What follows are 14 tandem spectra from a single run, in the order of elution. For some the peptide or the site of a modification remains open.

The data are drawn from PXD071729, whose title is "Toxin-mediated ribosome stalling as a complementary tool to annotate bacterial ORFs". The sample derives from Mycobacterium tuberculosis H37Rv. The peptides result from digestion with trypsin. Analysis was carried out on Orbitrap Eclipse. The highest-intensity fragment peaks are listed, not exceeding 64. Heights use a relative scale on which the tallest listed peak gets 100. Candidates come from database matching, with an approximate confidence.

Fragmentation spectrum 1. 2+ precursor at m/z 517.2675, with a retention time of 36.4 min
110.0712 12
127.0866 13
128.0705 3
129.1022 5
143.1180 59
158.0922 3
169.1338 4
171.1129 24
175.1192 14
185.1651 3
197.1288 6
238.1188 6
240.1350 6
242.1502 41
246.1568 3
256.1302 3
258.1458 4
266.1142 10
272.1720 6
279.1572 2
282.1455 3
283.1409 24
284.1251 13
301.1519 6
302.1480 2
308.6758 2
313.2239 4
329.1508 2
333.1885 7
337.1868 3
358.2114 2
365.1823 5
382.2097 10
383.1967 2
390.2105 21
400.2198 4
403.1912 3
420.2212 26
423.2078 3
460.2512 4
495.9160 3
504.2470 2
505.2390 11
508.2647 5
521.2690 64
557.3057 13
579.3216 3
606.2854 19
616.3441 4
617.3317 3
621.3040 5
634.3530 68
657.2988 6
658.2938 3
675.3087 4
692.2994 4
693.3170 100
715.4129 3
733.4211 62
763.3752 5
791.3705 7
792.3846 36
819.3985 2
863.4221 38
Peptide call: GIAVSTDASGR (99%)
Identified fragments:
175.1192,y1 +R
390.2105,y4 +ASG
505.2390,y5 +D
606.2854,y6 +T
693.3170,y7 +S
792.3846,y8 +V
863.4221,y9 +A
171.1129,b2 +GI
242.1502,b3 +A
158.0922,y1-NH3
302.1480,y3-NH3
675.3087,y7-H2O
423.2078,y9-H2O++
143.1180,a2
508.2647,parent-H2O++
240.1350,int(AVS-H2O)
258.1458,int(AVS)

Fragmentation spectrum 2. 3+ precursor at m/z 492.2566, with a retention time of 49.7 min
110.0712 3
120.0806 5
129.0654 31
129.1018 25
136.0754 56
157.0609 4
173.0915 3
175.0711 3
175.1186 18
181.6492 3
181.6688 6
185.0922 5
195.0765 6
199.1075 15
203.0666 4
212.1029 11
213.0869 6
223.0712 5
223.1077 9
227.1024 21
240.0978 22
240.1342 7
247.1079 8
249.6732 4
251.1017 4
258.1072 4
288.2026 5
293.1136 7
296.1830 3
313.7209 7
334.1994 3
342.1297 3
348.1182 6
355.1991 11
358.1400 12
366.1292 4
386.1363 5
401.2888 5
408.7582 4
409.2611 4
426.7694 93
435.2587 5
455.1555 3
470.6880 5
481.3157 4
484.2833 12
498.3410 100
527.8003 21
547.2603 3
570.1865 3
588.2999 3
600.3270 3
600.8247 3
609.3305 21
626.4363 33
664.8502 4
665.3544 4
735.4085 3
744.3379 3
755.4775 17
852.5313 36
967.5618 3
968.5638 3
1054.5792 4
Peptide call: EQYSDPEKPILR (99%)
Identified fragments:
175.1186,y1 +R
288.2026,y2 +L
401.2888,y3 +I
498.3410,y4 +P
249.6732,y4++
626.4363,y5 +K
313.7209,y5++
755.4775,y6 +E
852.5313,y7 +P
426.7694,y7++
967.5618,y8 +D
484.2833,y8++
1054.5792,y9 +S
527.8003,y9++
609.3305,y10++ +Y
258.1072,b2 +EQ
481.3157,y4-NH3
600.3270,y10-H2O++
600.8247,y10-NH3++
664.8502,y11-NH3++
240.0978,b2-H2O
175.0711,int(SD-CO)
185.0922,int(DP-CO)
199.1075,int(PE-CO)
203.0666,int(SD)
213.0869,int(DP)
223.1077,int(YS-CO)
227.1024,int(PE)
251.1017,int(YS)
342.1297,int(DPE)
348.1182,int(YSD-H2O)
355.1991,int(PEK)
366.1292,int(YSD)
136.0754,Imm-Y
665.3544,y11-NH3++ iso1
968.5638,y8 iso1

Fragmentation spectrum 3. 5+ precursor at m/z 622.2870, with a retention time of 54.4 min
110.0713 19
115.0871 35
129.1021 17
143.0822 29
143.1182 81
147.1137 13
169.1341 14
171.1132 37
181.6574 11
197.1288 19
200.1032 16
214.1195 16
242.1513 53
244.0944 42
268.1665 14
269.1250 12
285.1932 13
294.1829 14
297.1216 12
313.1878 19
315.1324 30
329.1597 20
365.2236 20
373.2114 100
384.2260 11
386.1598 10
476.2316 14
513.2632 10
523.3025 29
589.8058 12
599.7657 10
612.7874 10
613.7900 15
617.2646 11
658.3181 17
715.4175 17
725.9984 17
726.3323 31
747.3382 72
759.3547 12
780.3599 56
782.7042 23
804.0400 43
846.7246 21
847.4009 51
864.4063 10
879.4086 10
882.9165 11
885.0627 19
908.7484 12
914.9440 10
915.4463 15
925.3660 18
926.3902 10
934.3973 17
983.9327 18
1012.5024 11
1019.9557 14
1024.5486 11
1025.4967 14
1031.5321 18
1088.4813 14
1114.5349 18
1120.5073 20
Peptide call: GLAAAADGAAVGC[+57.0215]GHAGDGNVHM[+15.9949]AIAC[+57.0215]KDPEK (90%)
Identified fragments:
147.1137,y1 +K
373.2114,y3 +PE
847.4009,y7
1031.5321,y9 +AI
658.3181,y11++ +HM[+15.9949]
879.4086,y16++
914.9440,y17++ +A
1120.5073,y21++
747.3382,y21+++
780.3599,y22+++ +V
804.0400,y23+++ +A
846.7246,y25+++ +GA
885.0627,y26+++ +D
908.7484,y27+++ +A
171.1132,b2 +GL
242.1513,b3 +A
313.1878,b4 +A
384.2260,b5 +A
129.1021,y1-H2O
759.3547,y6-NH3
143.1182,a2
285.1932,a4
115.0871,int(AA-CO)
143.0822,int(AA)
200.1032,int(GAA)
214.1195,int(NV)
244.0944,int(ADG)
315.1324,int(AADG)
110.0713,Imm-H
915.4463,y17++ iso1

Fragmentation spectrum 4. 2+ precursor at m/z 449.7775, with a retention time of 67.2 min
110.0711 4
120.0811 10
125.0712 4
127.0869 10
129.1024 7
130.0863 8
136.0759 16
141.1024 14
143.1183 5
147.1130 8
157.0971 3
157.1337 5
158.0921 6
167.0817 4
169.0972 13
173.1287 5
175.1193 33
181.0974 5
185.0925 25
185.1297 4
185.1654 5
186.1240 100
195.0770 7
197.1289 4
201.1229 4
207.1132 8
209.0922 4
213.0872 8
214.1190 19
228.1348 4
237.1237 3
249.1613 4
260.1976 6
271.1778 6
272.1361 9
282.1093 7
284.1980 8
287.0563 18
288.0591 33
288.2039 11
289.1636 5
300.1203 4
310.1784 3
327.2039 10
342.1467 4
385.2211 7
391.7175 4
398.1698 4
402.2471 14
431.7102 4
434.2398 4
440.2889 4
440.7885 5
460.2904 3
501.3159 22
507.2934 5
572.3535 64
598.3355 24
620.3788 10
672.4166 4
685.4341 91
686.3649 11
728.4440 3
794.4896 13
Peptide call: NVLAVINR (99%)
Identified fragments:
175.1193,y1 +R
289.1636,y2 +N
402.2471,y3 +I
501.3159,y4 +V
572.3535,y5 +A
685.4341,y6 +L
214.1190,b2 +NV
327.2039,b3 +L
158.0921,y1-NH3
272.1361,y2-NH3
385.2211,y3-NH3
310.1784,b3-NH3
186.1240,a2
157.1337,int(LA-CO)
185.1297,int(LA)
228.1348,int(IN)
284.1980,int(VLA)

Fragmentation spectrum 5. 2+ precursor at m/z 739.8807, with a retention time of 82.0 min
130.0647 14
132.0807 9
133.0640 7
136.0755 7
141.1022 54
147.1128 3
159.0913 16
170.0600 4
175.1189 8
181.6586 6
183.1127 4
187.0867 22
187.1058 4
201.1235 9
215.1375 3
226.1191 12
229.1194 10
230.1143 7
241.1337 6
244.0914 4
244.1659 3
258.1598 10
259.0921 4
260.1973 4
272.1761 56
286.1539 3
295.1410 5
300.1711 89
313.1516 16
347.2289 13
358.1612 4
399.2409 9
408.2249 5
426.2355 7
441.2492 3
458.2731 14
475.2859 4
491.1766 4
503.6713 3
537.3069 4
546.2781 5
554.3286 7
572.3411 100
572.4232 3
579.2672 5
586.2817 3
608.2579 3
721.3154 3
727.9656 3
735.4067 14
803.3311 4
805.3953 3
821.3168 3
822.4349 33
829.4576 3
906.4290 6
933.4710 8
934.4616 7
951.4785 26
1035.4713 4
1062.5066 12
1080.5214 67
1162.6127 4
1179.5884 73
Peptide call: LWVEESYPQSLK (99%)
Identified fragments:
147.1128,y1 +K
260.1973,y2 +L
347.2289,y3 +S
475.2859,y4 +Q
572.3411,y5 +P
735.4067,y6 +Y
822.4349,y7 +S
951.4785,y8 +E
1080.5214,y9 +E
1179.5884,y10 +V
300.1711,b2 +LW
399.2409,b3 +V
554.3286,y5-H2O
933.4710,y8-H2O
1062.5066,y9-H2O
272.1761,a2
183.1127,int(SL-H2O)
201.1235,int(SL)
226.1191,int(PQ)
229.1194,int(VE)
258.1598,int(WV-CO)
259.0921,int(EE)
286.1539,int(WV)
295.1410,int(PQS-H2O)
313.1516,int(PQS)
358.1612,int(VEE)
426.2355,int(PQSL)
136.0755,Imm-Y
159.0913,Imm-W

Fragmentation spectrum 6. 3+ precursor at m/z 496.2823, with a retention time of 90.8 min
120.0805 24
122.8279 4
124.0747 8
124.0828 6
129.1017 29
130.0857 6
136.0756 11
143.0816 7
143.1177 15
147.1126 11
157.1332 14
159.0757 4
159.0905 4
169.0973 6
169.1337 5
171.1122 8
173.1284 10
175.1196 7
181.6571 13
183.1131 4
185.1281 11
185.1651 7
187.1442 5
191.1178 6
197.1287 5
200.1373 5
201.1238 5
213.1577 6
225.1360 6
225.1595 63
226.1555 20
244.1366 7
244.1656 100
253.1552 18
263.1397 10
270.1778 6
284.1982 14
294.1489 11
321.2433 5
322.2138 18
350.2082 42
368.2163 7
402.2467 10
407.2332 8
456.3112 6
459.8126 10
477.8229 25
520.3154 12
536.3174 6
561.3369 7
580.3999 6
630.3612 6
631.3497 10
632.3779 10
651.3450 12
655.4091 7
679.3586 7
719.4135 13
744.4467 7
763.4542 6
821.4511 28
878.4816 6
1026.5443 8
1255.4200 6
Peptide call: IAVIGADGAAQLLM[+15.9949]K (99%)
Identified fragments:
147.1126,y1 +K
294.1489,y2 +M[+15.9949]
407.2332,y3 +L
520.3154,y4 +L
719.4135,y6 +AQ
185.1281,b2 +IA
284.1982,b3 +V
129.1017,y1-H2O
130.0857,y1-NH3
631.3497,y5-NH3
821.4511,b10-H2O
157.1332,a2

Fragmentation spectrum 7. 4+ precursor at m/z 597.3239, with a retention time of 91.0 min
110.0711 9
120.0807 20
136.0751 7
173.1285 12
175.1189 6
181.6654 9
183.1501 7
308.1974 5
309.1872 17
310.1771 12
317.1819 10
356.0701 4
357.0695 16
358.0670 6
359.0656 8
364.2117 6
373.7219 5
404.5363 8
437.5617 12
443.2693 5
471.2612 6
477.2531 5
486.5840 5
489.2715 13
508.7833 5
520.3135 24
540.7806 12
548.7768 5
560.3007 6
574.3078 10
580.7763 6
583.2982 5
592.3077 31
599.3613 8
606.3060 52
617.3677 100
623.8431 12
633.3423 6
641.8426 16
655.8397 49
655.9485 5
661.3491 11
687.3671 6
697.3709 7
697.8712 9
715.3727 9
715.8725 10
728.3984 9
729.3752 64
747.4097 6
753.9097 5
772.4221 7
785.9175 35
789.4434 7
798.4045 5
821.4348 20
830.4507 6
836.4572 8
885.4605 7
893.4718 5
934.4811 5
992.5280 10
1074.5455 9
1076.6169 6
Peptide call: FM[+15.9949]RPLIENGHVFLAQPPLYK (99%)
Identified fragments:
310.1771,y2 +YK
520.3135,y4 +PL
617.3677,y5 +P
309.1872,y5++
1076.6169,y9
661.3491,b5
1074.5455,b9
606.3060,b10++ +H
404.5363,b10+++
655.8397,b11++ +V
437.5617,b11+++
729.3752,b12++ +F
486.5840,b12+++
785.9175,b13++ +L
821.4348,b14++ +A
885.4605,b15++ +Q
728.3984,y6-NH3
308.1974,int(PPL)
471.2612,int(PPLY)
110.0711,Imm-H
120.0807,Imm-F
136.0751,Imm-Y

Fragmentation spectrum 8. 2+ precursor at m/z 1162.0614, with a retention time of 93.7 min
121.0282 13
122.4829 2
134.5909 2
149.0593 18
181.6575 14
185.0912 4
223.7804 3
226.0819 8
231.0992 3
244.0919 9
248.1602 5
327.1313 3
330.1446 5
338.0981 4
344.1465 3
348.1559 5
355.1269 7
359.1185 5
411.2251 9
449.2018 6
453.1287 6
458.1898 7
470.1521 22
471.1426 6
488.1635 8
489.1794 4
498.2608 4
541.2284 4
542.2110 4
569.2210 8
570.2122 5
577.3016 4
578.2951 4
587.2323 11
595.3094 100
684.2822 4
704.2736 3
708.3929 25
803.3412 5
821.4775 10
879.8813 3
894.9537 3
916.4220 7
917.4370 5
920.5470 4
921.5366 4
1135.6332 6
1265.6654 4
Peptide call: ENEDVITEEESQVLLPSYTK (99%)
Identified fragments:
248.1602,y2 +TK
411.2251,y3 +Y
498.2608,y4 +S
595.3094,y5 +P
708.3929,y6 +L
821.4775,y7 +L
920.5470,y8 +V
1135.6332,y10 +SQ
244.0919,b2 +EN
488.1635,b4 +ED
587.2323,b5 +V
577.3016,y5-H2O
226.0819,b2-H2O
355.1269,b3-H2O
470.1521,b4-H2O
569.2210,b5-H2O
185.0912,int(PS)
231.0992,int(TE)
330.1446,int(PSY-H2O)
344.1465,int(EDV)
348.1559,int(PSY)
359.1185,int(NED)
449.2018,int(PSYT)
458.1898,int(NEDV)

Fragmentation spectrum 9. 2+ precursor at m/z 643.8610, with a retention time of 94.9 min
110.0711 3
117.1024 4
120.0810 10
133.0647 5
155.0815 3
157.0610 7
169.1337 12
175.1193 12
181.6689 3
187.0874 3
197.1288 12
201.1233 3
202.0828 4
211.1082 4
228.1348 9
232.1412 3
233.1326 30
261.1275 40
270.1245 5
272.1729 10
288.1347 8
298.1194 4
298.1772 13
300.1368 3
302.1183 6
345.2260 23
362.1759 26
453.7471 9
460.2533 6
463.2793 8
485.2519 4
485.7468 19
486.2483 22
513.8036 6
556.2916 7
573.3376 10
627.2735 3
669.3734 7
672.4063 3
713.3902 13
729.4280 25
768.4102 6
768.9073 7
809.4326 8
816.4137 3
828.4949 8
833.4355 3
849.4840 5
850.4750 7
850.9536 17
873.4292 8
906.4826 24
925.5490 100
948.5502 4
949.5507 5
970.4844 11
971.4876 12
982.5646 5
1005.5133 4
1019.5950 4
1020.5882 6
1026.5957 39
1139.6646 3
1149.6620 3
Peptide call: M[+15.9949]ITPVGVLDLGR (99%)
Identified fragments:
175.1193,y1 +R
232.1412,y2 +G
345.2260,y3 +L
460.2533,y4 +D
573.3376,y5 +L
672.4063,y6 +V
729.4280,y7 +G
828.4949,y8 +V
925.5490,y9 +P
463.2793,y9++
1026.5957,y10 +T
513.8036,y10++
261.1275,b2 +M[+15.9949]I
362.1759,b3 +T
197.1288,b2-CH4SO
298.1772,b3-CH4SO
233.1326,a2
Further peaks fit a co-eluting peptide: EWPGM[+15.9949]LAFYR [z=2] - y3 485.2519, y4 556.2916, y5 669.3734, y6 816.4137, y7 873.4292, y8 970.4844

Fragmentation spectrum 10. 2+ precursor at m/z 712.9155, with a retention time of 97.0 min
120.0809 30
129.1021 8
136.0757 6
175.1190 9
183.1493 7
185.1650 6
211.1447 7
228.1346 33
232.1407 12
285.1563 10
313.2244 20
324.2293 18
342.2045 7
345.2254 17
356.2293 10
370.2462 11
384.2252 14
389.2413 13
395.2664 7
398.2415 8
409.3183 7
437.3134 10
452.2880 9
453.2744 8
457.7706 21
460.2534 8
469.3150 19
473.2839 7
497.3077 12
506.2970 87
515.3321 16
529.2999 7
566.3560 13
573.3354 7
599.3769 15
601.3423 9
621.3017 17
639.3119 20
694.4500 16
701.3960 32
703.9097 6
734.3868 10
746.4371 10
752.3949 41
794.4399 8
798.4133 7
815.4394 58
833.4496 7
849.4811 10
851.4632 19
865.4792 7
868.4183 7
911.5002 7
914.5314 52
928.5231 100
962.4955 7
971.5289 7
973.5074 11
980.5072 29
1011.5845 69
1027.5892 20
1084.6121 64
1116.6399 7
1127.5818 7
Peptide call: LGGLGVLNGEGLIGR (99%)
Identified fragments:
175.1190,y1 +R
232.1407,y2 +G
345.2254,y3 +I
515.3321,y5 +GL
701.3960,y7 +GE
815.4394,y8 +N
928.5231,y9 +L
1027.5892,y10 +V
1084.6121,y11 +G
228.1346,b3 +LGG
398.2415,b5 +LG
497.3077,b6 +V
798.4133,y8-NH3
911.5002,y9-NH3
370.2462,a5
469.3150,a6
703.9097,parent-H2O++
285.1563,int(LNG)
384.2252,int(GVLN)
Further peaks fit a co-eluting peptide: EHTVTAIVEFPPAGTLSGIAK [z=3] - b6 639.3119, y8 746.4371, b7 752.3949, b8 851.4632, y10 914.5314, b9 980.5072, y11 1011.5845, b10 1127.5818

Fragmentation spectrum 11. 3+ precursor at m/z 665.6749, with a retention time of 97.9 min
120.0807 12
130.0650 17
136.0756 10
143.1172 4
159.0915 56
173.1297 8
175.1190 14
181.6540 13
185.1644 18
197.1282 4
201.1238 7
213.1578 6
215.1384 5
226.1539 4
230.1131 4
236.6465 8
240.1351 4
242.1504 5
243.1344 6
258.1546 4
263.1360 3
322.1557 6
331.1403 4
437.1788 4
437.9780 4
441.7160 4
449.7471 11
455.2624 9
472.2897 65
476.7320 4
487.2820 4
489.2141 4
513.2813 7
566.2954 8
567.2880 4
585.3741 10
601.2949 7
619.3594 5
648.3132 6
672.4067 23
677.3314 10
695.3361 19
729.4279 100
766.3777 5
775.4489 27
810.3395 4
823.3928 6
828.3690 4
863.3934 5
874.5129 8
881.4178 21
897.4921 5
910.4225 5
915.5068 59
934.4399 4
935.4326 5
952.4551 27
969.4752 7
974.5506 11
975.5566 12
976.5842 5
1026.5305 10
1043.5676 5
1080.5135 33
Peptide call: LVDHTEWAQWGSLPSLR (99%)
Identified fragments:
175.1190,y1 +R
472.2897,y4 +PSL
236.6465,y4++
585.3741,y5 +L
672.4067,y6 +S
729.4279,y7 +G
915.5068,y8 +W
1043.5676,y9 +Q
213.1578,b2 +LV
566.2954,b5 +DHT
695.3361,b6 +E
881.4178,b7 +W
952.4551,b8 +A
476.7320,b8++
1080.5135,b9 +Q
455.2624,y4-NH3
897.4921,y8-H2O
449.7471,y8-NH3++
1026.5305,y9-NH3
513.2813,y9-H2O++
677.3314,b6-H2O
934.4399,b8-H2O
185.1644,a2
173.1297,int(SL-CO)
201.1238,int(SL)
331.1403,int(WGS)
159.0915,Imm-W

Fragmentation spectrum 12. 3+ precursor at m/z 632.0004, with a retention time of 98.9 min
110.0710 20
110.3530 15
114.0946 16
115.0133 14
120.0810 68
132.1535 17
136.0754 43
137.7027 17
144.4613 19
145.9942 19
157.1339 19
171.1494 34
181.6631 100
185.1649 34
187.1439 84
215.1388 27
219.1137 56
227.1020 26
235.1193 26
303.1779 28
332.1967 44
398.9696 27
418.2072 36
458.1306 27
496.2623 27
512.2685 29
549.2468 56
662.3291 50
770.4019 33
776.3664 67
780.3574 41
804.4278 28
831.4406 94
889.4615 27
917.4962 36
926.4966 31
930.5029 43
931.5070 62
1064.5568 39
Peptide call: TLPAHELATALNLMNER (90%)
Identified fragments:
418.2072,y3 +NER
549.2468,y4 +M
662.3291,y5 +L
776.3664,y6 +N
889.4615,y7 +L
215.1388,b2 +TL
831.4406,y15-H2O++
187.1439,a2
110.0710,Imm-H

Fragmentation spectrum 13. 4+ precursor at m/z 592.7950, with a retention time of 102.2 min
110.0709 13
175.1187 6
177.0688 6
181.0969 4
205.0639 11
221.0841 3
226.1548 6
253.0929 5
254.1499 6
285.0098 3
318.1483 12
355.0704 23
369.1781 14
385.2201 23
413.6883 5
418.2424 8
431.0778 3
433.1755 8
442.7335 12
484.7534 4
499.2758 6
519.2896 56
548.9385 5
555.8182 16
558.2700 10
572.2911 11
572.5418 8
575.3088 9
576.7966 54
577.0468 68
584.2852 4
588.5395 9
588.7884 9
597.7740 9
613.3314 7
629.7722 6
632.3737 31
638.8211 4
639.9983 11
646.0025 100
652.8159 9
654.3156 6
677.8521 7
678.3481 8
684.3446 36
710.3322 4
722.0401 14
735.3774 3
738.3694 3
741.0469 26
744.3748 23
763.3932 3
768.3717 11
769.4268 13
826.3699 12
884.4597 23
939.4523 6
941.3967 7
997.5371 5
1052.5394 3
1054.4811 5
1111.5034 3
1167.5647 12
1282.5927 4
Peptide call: M[+15.9949]GLDPDRGGVEDLIDHITSGVR (99%)
Identified fragments:
175.1187,y1 +R
418.2424,y4 +SGV
519.2896,y5 +T
632.3737,y6 +I
769.4268,y7 +H
385.2201,y7++
884.4597,y8 +D
442.7335,y8++
997.5371,y9 +I
499.2758,y9++
555.8182,y10++ +L
613.3314,y11++ +D
677.8521,y12++ +E
575.3088,y16+++
646.0025,y18+++ +PD
684.3446,y19+++ +D
722.0401,y20+++ +L
741.0469,y21+++ +G
205.0639,b2 +M[+15.9949]G
318.1483,b3 +L
433.1755,b4 +D
629.7722,b12++
254.1499,b3-CH4SO
369.1781,b4-CH4SO
177.0688,a2
576.7966,parent-CH4SO++++
588.5395,parent-NH3++++
253.0929,int(DH)
110.0709,Imm-H
577.0468,parent-CH4SO++++ iso1
588.7884,parent-NH3++++ iso1
678.3481,y12++ iso1

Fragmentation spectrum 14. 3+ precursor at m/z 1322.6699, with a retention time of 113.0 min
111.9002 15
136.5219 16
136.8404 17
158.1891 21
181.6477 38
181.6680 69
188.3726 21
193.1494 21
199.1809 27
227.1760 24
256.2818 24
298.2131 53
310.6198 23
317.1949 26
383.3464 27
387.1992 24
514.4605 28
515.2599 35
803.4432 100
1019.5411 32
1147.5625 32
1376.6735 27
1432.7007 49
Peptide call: ILAMAQPDADGNRPDVVITEIGGTVGDIESQPFLEAAR (60%)
Identified fragments:
317.1949,y3 +AAR
803.4432,y7
1432.7007,y13
227.1760,b2 +IL
298.2131,b3 +A
199.1809,a2